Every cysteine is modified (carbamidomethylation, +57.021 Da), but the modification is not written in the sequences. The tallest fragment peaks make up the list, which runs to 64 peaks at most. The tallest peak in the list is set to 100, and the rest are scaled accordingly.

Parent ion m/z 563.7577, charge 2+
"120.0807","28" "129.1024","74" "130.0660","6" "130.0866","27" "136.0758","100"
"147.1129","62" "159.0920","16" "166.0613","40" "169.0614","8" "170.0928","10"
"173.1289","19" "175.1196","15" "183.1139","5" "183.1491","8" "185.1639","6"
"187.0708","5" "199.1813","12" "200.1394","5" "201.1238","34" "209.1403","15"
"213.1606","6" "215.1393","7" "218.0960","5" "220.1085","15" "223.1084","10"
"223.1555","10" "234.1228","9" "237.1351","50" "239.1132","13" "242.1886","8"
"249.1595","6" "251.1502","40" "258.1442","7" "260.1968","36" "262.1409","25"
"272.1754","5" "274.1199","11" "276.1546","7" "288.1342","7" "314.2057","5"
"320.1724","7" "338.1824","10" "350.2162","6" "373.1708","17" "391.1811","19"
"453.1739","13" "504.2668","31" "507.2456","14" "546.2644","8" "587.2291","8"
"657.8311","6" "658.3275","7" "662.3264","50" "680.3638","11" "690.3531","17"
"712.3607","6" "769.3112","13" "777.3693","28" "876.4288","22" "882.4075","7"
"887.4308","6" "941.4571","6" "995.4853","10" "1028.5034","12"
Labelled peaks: 147.1129 [y1] | 262.1409 [y2] | 391.1811 [y3] | 504.2668 [y4] | 690.3531 [y5] | 777.3693 [y6] | 187.0708 [b2] | 129.1024 [y1-H2O] | 130.0866 [y1-NH3] | 373.1708 [y3-H2O] | 169.0614 [b2-H2O] | 136.0758 [Imm-Y] | 159.0920 [Imm-W]
Sequence: EGYSWIEDK - 99%
Modifications: none
Chemical formula: C51H71N11O18
Precursor error: +2.7 ppm
Explained intensity: 39%
Bond coverage: 7 of 8
Neutral mass: 1125.501 Da

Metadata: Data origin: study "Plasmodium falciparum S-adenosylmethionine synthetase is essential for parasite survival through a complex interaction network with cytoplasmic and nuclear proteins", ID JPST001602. Recorded for this sample: organism: Plasmodium falciparum; strain: NF54; extract: streptavidin pull-down of biotinylated proteins; method: nanoLC-MS/MS Orbitrap Exploris 480 DDA positive mode. The peptides result from digestion with trypsin. These are HCD spectra.